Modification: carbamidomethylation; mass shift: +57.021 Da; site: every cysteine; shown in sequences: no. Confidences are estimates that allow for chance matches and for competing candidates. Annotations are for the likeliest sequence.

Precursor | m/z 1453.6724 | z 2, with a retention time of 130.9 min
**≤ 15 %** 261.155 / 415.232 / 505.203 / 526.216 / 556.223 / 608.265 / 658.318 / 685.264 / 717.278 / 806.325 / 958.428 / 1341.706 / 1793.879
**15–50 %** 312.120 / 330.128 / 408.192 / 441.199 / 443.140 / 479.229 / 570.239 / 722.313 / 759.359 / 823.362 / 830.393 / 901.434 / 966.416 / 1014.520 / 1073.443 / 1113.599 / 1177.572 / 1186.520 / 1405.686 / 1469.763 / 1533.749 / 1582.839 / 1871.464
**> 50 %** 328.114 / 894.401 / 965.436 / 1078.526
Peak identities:
261.155 → y2
312.120 → b3-H2O
328.114 → internal DPD
330.128 → b3
408.192 → y3
415.232 → y4-CH4SO
441.199 → internal PDDI
443.140 → internal DPDD
479.229 → y4
526.216 → b5-H2O
570.239 → internal PDDIE
608.265 → y5
658.318 → y6-CH4SO
717.278 → internal PDDIEM[Oxidation]
722.313 → y6
759.359 → y7-CH4SO
806.325 → y7-NH3
823.362 → y7
894.401 → y8
901.434 → y9-CH4SO
965.436 → y9
966.416 → b9-H2O
1014.520 → y10-CH4SO
1078.526 → y10
1177.572 → y11
1341.706 → y13-CH4SO
1405.686 → y13
1469.763 → y14-CH4SO
1533.749 → y14
1582.839 → y15-CH4SO
1793.879 → y16
Candidate sequences:
#1 EEAVDPDDIEM[Oxidation]LQDLVLAATNEAM[Oxidation]NK, probability 99%
Modifications: oxidation on M11 and oxidation on M24
Elemental formula: C120H196N30O49S2
Monoisotopic mass: 2905.3209 Da
Matched intensity: 82%
Bond coverage: 14 of 25
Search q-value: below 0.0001
Organism: Staphylococcus aureus
Precursor neutral mass: 2905.330 Da
Order not fixed by the main ion series: E1-A3, V4-E10, M11-L12, D14-L15, N25-K26

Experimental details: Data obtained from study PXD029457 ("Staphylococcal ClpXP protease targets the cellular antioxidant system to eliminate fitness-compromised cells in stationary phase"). The material is from Staphylococcus aureus. The proteins were cleaved with trypsin. The instrument in this experiment was Orbitrap Fusion Lumos.